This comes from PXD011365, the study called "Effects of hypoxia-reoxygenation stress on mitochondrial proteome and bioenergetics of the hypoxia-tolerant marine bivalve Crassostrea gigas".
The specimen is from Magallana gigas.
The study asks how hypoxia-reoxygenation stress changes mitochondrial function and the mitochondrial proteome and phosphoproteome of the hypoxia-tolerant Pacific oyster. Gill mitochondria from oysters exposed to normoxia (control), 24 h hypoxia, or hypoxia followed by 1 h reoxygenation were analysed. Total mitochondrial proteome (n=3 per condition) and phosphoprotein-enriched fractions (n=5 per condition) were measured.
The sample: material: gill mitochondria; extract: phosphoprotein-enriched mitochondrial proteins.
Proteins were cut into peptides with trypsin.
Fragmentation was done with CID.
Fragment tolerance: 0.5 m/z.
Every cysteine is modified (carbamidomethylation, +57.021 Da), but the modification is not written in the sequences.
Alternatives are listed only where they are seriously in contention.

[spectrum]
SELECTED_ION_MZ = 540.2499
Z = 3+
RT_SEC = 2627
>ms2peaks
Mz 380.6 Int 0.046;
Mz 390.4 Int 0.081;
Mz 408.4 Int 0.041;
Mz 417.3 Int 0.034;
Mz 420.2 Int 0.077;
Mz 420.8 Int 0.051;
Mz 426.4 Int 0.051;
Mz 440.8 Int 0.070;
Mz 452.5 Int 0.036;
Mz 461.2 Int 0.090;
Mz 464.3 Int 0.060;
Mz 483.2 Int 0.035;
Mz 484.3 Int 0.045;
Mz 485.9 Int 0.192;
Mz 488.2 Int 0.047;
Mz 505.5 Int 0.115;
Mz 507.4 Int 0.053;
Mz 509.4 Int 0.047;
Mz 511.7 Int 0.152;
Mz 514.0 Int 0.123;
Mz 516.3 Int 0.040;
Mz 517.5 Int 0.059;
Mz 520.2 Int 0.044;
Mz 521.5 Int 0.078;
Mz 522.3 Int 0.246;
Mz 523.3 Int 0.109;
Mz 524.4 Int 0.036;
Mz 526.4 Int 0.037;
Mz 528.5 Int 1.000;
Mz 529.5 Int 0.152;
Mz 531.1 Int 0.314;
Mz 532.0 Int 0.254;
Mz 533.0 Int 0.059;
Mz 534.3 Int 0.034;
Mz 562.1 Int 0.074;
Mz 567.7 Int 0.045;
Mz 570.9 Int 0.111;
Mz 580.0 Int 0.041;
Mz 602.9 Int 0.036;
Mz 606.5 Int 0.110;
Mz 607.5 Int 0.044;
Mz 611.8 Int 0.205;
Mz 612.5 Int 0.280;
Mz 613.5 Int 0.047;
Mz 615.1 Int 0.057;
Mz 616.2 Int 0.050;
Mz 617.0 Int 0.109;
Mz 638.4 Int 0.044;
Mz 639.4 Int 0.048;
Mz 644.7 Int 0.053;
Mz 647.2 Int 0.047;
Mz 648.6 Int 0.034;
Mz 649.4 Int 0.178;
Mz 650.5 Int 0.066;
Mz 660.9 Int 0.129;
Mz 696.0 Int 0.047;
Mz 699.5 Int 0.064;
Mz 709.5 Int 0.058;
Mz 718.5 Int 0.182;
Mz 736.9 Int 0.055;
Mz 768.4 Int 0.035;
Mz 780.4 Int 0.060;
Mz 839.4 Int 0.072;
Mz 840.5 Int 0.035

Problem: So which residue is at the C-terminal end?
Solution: Lysine (K).

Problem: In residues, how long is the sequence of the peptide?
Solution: Its length is 15 residues.

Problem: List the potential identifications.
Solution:
#1 THSEALEAMSTADQK 0.99

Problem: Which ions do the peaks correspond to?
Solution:
- b9^2, 485.9
- y6, 649.4
- b11-H2O^2, 570.9
- b12-H2O^2, 606.5
- y4, 461.2
- y3, 390.4
- b8, 839.4
- y6 isotope, 650.5
- y7, 780.4
- b6, 639.4
- b5, 526.4
- b7, 768.4
- b8 isotope, 840.5

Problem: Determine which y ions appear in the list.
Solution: y3, y4, y6 and y7.

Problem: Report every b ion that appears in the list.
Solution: b5, b6, b7, b8 and b9.